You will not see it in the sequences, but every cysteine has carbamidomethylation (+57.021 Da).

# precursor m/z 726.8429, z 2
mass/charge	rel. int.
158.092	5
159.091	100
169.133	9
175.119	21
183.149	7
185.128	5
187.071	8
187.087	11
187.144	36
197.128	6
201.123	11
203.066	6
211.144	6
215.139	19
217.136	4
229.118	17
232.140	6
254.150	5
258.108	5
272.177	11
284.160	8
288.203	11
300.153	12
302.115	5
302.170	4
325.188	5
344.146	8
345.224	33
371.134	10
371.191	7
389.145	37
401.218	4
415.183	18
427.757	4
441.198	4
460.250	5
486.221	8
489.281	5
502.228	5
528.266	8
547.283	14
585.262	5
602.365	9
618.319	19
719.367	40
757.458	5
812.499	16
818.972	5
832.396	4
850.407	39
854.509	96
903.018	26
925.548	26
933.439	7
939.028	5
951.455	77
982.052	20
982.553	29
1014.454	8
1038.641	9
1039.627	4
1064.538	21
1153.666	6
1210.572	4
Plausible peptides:
* SDWLTMTASDLGR (almost certain, 99%)
Modified residues: none
Precursor error: -0.2 ppm
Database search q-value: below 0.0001
Protein: Amidase family protein (SPO3418, Q5LMZ4)
Protein's organism: Ruegeria pomeroyi
Measured neutral mass: 1451.671 Da
Stretches of unproven order: S1-D2
Fragment matches: 175.119 (y1) | 232.140 (y2) | 345.224 (y3) | 460.250 (y4) | 547.283 (y5) | 618.319 (y6) | 719.367 (y7) | 850.407 (y8) | 951.455 (y9) | 1064.538 (y10) | 203.066 (b2) | 389.145 (b3) | 502.228 (b4) | 158.092 (y1-NH3) | 832.396 (y8-H2O) | 933.439 (y9-H2O) | 371.134 (b3-H2O) | 585.262 (b5-H2O) | 187.144 (LT-CO internal) | 197.128 (LT-H2O internal) | 201.123 (DL-CO internal) | 215.139 (LT internal) | 229.118 (DL internal) | 302.115 (DW internal) | 401.218 (WLT internal) | 159.091 (imm. W)
Probably mixed in: ADLDLAPGVALELR, 2+, precursor 726.91. Ions: 187.071 (b2) | 288.203 (y2) | 300.153 (b3) | 415.183 (b4) | 528.266 (b5) | 757.458 (y7) | 854.509 (y8) | 925.548 (y9)

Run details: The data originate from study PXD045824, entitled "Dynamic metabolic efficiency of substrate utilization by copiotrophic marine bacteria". The study's record names Alteromonas macleodii and Ruegeria pomeroyi DSS-3. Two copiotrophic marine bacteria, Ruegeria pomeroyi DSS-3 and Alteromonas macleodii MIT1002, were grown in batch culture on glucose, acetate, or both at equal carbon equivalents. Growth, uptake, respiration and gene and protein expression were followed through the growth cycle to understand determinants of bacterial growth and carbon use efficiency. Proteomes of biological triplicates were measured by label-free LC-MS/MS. The sample: strain: DSS-3; material: cells; medium: acetate. Protease used: trypsin. Instrument for these spectra: Orbitrap Fusion.